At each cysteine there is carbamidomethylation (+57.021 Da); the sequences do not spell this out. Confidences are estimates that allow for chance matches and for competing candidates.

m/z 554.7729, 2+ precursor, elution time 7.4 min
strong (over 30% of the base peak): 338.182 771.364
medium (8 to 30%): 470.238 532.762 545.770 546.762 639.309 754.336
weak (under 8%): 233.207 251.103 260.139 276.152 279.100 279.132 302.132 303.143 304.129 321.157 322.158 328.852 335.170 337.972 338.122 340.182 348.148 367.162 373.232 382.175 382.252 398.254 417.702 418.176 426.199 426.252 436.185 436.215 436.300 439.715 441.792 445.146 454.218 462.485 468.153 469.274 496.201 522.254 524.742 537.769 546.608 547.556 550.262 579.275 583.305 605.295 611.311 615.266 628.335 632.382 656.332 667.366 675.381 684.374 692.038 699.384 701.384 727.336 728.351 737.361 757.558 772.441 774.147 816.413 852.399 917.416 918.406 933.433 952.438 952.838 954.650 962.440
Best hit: RTPDSVDYR (prob. 99%)
PTMs: none
Formula: C46H73N15O17
Theoretical neutral mass: 1107.5309 Da
Precursor error: +0.3 ppm
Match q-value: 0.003
Specificity: one end was not made by the enzyme
Residues the ladder does not order: S5-V6, Y8-R9
Peaks accounted for:
internal-DSV	302.132
y(2)-NH3	321.157
y(2)	338.182
y(7) 2+	426.199
y(3)-NH3	436.185
b(4)	470.238
precursor-H2O 2+	545.770
y(5)	639.309
b(6)	656.332
y(6)	754.336
b(7)	771.364
y(8)	952.438

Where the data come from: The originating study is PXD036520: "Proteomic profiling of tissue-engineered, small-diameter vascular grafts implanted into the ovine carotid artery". Species: Ovis aries. Proteins were subjected to digestion with trypsin. Acquired on timsTOF Pro.